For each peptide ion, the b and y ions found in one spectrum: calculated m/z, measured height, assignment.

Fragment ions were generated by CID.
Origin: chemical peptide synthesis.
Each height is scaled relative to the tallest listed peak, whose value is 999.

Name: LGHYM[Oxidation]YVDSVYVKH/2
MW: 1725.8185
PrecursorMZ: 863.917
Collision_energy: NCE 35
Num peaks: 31
284.172 57 y2
308.172 61 b3
383.240 16 y3
471.235 75 b4
473.753 21 y8^2
498.218 31 b8^2
546.303 75 y4
555.285 10 y9^2
591.268 36 b10^2
618.270 102 b5
645.372 64 y5
672.800 52 b11^2
710.334 96 y11^2
722.334 65 b12^2
732.404 479 y6
778.864 999 y12^2
781.334 140 b6
786.382 898 b13^2
807.375 169 y13^2
847.431 400 y7
880.402 47 b7
946.499 101 y8
995.429 342 b8
1082.461 105 b9
1109.563 171 y9
1181.530 230 b10
1256.598 162 y10
1344.593 249 b11
1419.661 210 y11
1443.661 576 b12
1571.756 467 b13

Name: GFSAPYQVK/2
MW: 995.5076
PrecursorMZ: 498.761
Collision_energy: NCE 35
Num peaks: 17
147.113 12 y1
205.097 202 b2
246.181 26 y2
292.129 155 b3
317.682 123 y5^2
353.200 7 y6^2
363.166 214 b4
374.240 9 y3
396.716 179 y7^2
460.219 12 b5
537.303 17 y4
623.282 7 b6
634.356 999 y5
705.393 271 y6
751.341 25 b7
792.425 682 y7
850.409 62 b8

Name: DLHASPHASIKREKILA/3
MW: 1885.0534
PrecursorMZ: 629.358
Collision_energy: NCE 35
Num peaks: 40
203.139 19 y2
219.111 19 b4^2
229.118 25 b2
287.184 14 y5^2
311.153 16 b6^2
316.223 88 y3
365.235 21 y6^2
366.177 208 b3
379.683 34 b7^2
415.201 51 b8^2
429.282 33 y7^2
437.214 71 b4
444.318 34 y4
458.717 34 b9^2
485.824 108 y8^2
515.259 86 b10^2
529.340 127 y9^2
564.859 142 y10^2
573.361 68 y5
579.307 76 b11^2
633.388 39 y11^2
657.357 14 b12^2
681.914 291 y12^2
721.879 50 b13^2
725.430 395 y13^2
729.462 46 y6
758.358 42 b7
760.949 999 y14^2
785.926 179 b14^2
829.395 253 b8
829.478 253 y15^2
842.468 113 b15^2
857.557 64 y7
916.427 27 b9
970.641 23 y8
1029.511 18 b10
1057.673 36 y9
1128.710 13 y10
1157.606 2 b11
1265.769 2 y11